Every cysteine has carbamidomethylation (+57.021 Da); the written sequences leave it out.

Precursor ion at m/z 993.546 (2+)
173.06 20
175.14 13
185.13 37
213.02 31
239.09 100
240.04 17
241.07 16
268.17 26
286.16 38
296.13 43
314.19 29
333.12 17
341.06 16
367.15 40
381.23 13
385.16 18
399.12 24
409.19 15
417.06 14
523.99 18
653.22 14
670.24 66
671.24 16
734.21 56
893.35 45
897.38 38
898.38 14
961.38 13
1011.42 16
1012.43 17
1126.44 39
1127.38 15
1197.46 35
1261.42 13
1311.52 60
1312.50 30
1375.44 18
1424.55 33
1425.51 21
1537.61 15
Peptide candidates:
#1 VLTALLNANN(+0.98)GGLPLTM(+15.99)TR | fairly confident, 85%
#2 VLTALLNAN(+0.98)NGGLPLTM(+15.99)TR | doubtful, 10%
Too few site-determining ions to place the modification firmly.
PTMs: deamidation on N10 and oxidation on M17; Bonds covered: 9 of 18; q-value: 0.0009; Order not shown by the fragments: V1-L2, A8-N10, G11-L13, P14-L15, T16-T18
Assignments (first sequence):
mz,ion
175.14,y1
185.13,a2
213.02,b2
286.16,a3
296.13,b3-H2O
314.19,b3
367.15,b4-H2O
385.16,b4
523.99,y4
734.21,y6
893.35,b9-NH3
961.38,y9
1261.42,y12
1375.44,y13

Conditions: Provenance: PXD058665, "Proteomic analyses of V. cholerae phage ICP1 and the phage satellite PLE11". The study's record names Vibrio cholerae O1 biovar El Tor str. N16961 and Vibrio phage ICP1_2006_E. Sample details: strain: ICP1_2006_Dha_E deltaCRISPR deltacas2-3; material: purified ICP1 virions; genotype: PLE-negative host; treatment: infection with ICP1_2006_Dha_E deltaCRISPR deltacas2-3 at MOI 2.5. The enzyme used for digestion was trypsin. Acquisition: HCD on Orbitrap Fusion Lumos. Fragment m/z values are accurate only to about 0.5.